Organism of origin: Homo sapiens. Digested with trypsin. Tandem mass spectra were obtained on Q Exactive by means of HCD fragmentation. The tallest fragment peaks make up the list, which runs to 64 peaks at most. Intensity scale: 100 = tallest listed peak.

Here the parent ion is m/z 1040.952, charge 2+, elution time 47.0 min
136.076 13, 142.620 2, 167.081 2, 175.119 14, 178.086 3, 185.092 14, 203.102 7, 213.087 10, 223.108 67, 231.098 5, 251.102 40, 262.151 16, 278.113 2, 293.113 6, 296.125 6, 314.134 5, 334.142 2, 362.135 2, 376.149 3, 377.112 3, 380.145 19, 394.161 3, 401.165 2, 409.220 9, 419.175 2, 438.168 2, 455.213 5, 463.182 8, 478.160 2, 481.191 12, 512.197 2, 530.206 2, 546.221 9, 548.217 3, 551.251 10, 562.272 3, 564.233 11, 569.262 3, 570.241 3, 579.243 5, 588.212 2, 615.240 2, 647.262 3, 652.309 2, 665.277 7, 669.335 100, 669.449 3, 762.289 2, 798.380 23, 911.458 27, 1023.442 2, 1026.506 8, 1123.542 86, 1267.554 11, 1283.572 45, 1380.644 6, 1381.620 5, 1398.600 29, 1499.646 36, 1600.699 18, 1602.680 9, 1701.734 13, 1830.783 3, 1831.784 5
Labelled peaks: 136.076 is Y immonium, 175.119 is y1, 185.092 is int PN(+0.98)-CO, 203.102 is int TT, 213.087 is int PN(+0.98), 223.108 is a2, 231.098 is int ET, 251.102 is b2, 262.151 is y2, 293.113 is int YE, 362.135 is b3-H2O, 376.149 is int YET-H2O, 377.112 is int TDC(+57.02), 380.145 is b3, 394.161 is int YET, 409.220 is y3, 419.175 is int TTTD, 455.213 is int PN(+0.98)LQ(+0.98), 463.182 is b4-H2O, 478.160 is int TTDC(+57.02), 481.191 is b4, 562.272 is y9^2, 564.233 is b5-H2O, 652.309 is y5-NH3, 665.277 is b6-H2O, 669.335 is y5, 798.380 is y6, 911.458 is y7, 1123.542 is y9, 1283.572 is y10, 1398.600 is y11, 1499.646 is y12, 1600.699 is y13, 1701.734 is y14, 1830.783 is y15, 1831.784 is y15 isotope
Putative peptide: SYETTTDC(+57.02)PN(+0.98)LQ(+0.98)PYFSR (98%)
Modifications: carbamidomethylation on C8, deamidation on N10 and deamidation on Q12 | Calculated mass: 2079.8732 Da | Intensity explained: 85% | Cleavages seen: 13 of 16 | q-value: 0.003 | Source protein: Gamma-crystallin C (CRYGC, P07315) | Protein positions: 16-32 | Organism: Homo sapiens | Stretches of unproven order: S1-Y2, P9-N10, P13-Y14